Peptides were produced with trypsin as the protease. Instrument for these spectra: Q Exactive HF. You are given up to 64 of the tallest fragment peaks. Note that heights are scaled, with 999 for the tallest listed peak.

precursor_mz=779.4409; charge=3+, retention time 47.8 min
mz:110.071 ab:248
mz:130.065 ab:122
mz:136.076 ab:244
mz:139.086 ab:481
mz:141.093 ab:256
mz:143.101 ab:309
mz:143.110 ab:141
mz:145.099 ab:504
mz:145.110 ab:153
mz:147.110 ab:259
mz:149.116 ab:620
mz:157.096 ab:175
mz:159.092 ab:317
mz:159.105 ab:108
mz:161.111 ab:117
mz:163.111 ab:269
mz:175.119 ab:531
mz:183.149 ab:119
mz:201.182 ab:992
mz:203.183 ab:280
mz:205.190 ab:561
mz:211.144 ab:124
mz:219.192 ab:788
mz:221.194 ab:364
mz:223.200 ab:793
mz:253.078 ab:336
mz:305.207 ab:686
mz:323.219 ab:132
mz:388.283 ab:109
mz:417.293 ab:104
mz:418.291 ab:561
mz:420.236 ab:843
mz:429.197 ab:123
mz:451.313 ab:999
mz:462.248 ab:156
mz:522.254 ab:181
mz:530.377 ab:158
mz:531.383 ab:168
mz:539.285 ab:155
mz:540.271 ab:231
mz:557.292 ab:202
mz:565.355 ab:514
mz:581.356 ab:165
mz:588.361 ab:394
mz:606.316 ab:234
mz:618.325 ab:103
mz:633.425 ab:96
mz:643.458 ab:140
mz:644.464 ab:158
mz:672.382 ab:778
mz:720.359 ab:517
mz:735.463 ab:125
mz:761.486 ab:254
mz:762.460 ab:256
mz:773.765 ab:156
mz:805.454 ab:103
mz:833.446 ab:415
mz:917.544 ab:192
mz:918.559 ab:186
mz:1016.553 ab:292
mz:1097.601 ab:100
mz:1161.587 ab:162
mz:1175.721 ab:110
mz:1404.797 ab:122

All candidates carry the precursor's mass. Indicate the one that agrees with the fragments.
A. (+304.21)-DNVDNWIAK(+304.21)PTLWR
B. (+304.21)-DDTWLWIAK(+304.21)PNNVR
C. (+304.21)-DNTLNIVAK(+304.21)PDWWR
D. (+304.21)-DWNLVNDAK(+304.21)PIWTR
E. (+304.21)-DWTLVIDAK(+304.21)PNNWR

Candidate D. Matches among the b and y ions: 6 for A, 2 for B, 2 for C, 11 for D and 3 for E.

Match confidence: 99%
Explained peaks: b1 (420.236); y5 (672.382); y1 (175.119); b3 (720.359); b4 (833.446); y7^2 (588.361); W immonium (159.092); b2 (606.316); b7 (1161.587); y3 (462.248); p-17^3 (773.765); y9 (1404.797); y7 (1175.721); a4 (805.454)